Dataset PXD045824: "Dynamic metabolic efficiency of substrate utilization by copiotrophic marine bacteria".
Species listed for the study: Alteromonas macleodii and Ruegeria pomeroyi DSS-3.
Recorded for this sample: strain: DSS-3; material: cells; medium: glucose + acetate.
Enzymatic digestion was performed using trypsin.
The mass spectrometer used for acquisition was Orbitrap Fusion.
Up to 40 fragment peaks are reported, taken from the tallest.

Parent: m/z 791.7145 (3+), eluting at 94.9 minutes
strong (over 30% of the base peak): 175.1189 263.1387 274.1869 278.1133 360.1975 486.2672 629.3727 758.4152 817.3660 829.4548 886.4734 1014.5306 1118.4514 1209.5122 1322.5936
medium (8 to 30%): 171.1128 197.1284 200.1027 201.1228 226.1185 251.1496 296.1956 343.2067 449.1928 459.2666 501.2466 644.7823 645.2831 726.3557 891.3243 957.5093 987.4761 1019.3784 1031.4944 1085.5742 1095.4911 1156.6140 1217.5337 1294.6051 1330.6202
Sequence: GAPAGFEGC(cam)GDVVAAGAGAEGLVGQR (prob. 99%)
PTMs: carbamidomethylation on C9; Elemental formula: C99H157N31O35S; Theoretical neutral mass: 2372.1179 Da; Mass error: +1.6 ppm; Explained intensity: 49%; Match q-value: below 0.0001; From protein: Oxidoreductase, zinc-binding dehydrogenase family (SPO1852, Q5LSB6); Protein's organism: Ruegeria pomeroyi; Order taken from the database: G1-P3, A4-F6, E7-D11, G21-L22, G24-Q25
Fragment matches: 175.1189 (y1); 360.1975 (y3); 459.2666 (y4); 629.3727 (y6); 758.4152 (y7); 829.4548 (y8); 886.4734 (y9); 957.5093 (y10); 1014.5306 (y11); 1085.5742 (y12); 1156.6140 (y13); 226.1185 (b3); 501.2466 (b6); 1019.3784 (b11); 1118.4514 (b12); 1217.5337 (b13); 171.1128 (internal VA); 200.1027 (internal AAG)